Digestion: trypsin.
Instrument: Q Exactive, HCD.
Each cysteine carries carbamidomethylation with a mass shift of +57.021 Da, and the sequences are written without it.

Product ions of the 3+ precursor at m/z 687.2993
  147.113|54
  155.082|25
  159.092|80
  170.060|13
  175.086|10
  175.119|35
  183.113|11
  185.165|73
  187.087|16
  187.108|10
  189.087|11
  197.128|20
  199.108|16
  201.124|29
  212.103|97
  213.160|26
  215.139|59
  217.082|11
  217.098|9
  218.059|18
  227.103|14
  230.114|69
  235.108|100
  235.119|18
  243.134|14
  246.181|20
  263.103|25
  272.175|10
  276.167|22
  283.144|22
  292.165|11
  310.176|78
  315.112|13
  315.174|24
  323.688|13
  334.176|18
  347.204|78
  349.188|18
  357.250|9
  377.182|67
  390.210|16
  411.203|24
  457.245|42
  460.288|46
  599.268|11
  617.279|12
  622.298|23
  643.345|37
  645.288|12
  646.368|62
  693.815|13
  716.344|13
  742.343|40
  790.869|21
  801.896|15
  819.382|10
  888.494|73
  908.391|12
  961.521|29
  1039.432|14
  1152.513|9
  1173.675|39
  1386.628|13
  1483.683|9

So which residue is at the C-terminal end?
Arginine, written R.

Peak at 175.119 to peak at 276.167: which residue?
Observed difference: 101.048. Matching residue: threonine (T). Residue mass: 101.048.

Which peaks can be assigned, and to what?
| m/z | ion |
|---|---|
| 175.119 | y1 +R |
| 276.167 | y2 +T |
| 390.210 | y4 +GG |
| 622.298 | y6 +TM |
| 908.391 | y9 +NGD |
| 1039.432 | y10 +M |
| 645.288 | y12^2+ +HL |
| 1386.628 | y13 +P |
| 693.815 | y13^2+ |
| 1483.683 | y14 +P |
| 742.343 | y14^2+ |
| 790.869 | y15^2+ +P |
| 819.382 | y16^2+ +G |
| 263.103 | b2 +DF |
| 315.174 | y3-18 |
| 235.108 | a2 |
| 292.165 | internal PPP |
| 315.112 | internal CGP |
| 349.188 | internal GPPP |

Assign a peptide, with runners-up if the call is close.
{"DFCGPPPHLMNGDTMGGTR": "99%"}